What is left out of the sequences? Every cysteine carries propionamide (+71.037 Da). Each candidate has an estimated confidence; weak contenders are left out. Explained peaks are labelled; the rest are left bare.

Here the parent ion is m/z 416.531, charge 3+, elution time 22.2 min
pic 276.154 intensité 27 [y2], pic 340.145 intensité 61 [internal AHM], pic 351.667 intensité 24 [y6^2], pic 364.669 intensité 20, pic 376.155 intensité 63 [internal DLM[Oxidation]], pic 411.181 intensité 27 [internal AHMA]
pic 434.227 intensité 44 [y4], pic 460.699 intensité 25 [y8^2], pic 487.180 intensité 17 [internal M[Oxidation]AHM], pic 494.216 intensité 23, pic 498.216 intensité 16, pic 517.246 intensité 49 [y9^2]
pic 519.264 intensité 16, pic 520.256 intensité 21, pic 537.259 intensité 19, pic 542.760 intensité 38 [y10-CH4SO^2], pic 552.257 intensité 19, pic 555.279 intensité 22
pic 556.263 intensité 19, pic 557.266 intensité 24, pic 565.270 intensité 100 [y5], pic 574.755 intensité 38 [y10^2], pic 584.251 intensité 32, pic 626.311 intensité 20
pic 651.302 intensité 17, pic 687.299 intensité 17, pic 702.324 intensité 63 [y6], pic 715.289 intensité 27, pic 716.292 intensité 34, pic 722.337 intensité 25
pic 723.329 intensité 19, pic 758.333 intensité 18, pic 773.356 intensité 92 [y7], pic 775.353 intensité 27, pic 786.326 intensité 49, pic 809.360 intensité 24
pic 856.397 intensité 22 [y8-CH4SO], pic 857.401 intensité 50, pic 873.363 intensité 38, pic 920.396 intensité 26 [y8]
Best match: VDLM[Oxidation]AHMASKE
Conf.: very strong
Elemental formula: C51H86N14O18S2
Monoisotopic mass: 1246.5686 Da
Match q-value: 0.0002
Protein's organism: Homo sapiens

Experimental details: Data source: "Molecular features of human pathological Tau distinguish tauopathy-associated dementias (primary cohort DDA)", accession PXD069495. Origin (species): Homo sapiens. Experimental condition: material: cerebral cortex; clinical group: Alzheimer disease; extract: sarkosyl-insoluble fraction. Peptides were produced with trypsin as the protease. Acquisition was done on timsTOF Pro.